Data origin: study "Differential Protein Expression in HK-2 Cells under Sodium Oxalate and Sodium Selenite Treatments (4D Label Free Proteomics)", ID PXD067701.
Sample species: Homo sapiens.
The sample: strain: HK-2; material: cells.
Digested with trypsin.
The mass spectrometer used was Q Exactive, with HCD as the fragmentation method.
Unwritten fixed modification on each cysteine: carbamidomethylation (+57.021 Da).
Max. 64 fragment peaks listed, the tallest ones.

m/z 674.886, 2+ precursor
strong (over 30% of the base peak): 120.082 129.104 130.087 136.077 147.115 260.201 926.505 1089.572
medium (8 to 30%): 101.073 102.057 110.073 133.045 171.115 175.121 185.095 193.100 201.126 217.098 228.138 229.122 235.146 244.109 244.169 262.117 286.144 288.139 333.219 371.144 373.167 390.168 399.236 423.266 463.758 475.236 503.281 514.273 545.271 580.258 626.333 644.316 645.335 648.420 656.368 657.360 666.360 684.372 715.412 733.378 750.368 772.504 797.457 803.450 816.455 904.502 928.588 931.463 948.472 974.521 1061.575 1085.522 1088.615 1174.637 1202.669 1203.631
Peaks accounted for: 147.115 = y1 +K, 260.201 = y2 +L, 423.266 = y3 +Y, 399.236 = b3 +LRE, 514.273 = b4 +D, 684.372 = b6 +AV, 797.457 = b7 +L, 926.505 = b8 +E, 463.758 = b8++, 1089.572 = b9 +Y, 1202.669 = b10 +L, 129.104 = y1-H2O, 130.087 = y1-NH3, 1061.575 = y9-H2O, 286.144 = internal-DAV, 102.057 = imm. E, 136.077 = imm. Y
Call: LREDAVLEYLK
Est. probability: 99%
Chemical formula: C61H101N15O19; Calculated monoisotopic mass: 1347.7398 Da; Bond coverage: 7 of 10; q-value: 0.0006; Organism: Homo sapiens; Neutral mass: 1347.757 Da; Termini: one end was not made by the enzyme; Order not fixed by the main ion series: L1-E3, A5-V6